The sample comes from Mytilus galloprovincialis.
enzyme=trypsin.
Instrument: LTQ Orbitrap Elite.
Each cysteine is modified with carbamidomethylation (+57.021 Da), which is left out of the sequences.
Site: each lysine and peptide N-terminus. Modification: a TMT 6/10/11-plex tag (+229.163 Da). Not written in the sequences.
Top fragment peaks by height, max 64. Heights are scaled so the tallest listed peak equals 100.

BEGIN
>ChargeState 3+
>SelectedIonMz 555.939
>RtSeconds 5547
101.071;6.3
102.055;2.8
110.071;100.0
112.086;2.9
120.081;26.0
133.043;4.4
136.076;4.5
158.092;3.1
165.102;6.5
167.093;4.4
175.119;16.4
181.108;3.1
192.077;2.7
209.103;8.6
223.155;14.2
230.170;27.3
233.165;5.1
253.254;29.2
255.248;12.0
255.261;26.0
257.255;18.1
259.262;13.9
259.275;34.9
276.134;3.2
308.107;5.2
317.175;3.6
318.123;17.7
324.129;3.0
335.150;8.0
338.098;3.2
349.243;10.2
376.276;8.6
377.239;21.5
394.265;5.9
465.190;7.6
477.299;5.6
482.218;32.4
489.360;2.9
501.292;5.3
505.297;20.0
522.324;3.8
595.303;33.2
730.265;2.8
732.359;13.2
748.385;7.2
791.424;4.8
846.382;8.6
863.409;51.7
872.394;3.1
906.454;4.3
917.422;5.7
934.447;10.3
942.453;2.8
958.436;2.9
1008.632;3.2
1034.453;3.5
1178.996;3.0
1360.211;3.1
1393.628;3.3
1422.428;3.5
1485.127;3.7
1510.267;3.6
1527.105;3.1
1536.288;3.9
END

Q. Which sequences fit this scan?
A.
- FQQDDAHIFCR | confident

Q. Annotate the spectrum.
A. imm Q 101.071 | imm H 110.071 | imm R-17 112.086 | imm F 120.081 | imm C(cam) 133.043 | y1-17 158.092 | y1 175.119 | internal-AH-28 181.108 | internal-AH 209.103 | cleaved tag 230.170 | internal-FC 308.107 | y2-17 318.123 | internal-DAH 324.129 | y2 335.150 | a1 349.243 | b1 377.239 | y3-17 465.190 | a2 477.299 | y3 482.218 | b2 505.297 | y4 595.303 | y5 732.359 | b4 748.385 | b5-17 846.382 | b5 863.409 | a6 906.454 | b6-17 917.422 | b6 934.447

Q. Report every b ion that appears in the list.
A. b1, b2, b4, b5 and b6.

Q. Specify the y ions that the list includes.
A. y1, y2, y3, y4 and y5.